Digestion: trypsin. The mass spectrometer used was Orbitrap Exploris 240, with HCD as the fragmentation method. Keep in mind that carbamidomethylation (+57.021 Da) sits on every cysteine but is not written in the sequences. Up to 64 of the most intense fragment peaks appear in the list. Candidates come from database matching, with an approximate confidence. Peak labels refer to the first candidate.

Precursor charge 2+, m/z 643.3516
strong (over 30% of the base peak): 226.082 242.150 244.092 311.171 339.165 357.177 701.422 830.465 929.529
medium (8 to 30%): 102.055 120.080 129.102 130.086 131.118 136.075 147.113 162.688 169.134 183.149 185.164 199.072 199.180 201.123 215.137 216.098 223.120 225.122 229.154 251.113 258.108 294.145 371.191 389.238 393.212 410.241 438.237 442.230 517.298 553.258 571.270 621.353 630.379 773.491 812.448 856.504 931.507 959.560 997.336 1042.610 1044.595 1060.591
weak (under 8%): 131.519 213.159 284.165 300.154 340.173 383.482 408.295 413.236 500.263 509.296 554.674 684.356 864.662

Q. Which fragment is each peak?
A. y7 830.465, b2 244.092, y8 929.529, y6 701.422, b2-H2O 226.082, b3-H2O 339.165, b3 357.177, internal LQ 242.150, y1 147.113, y4 517.298, y9 1042.610, y7-H2O 812.448, y1-H2O 129.102, internal EALQ 442.230, y5 630.379, internal QE 258.108, b4-H2O 438.237, y3 389.238, internal LV-CO 185.164, internal LQE 371.191, a2 216.098, a1 102.055, y1-NH3 130.086, internal VEA 300.154, internal LVEA 413.236, internal LV 213.159

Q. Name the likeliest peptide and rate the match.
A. {"ENLVEALQELK": 0.99}

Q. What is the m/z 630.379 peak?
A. That peak, m/z 630.379, is y5: the last 5 residues (LQELK), charge 1+.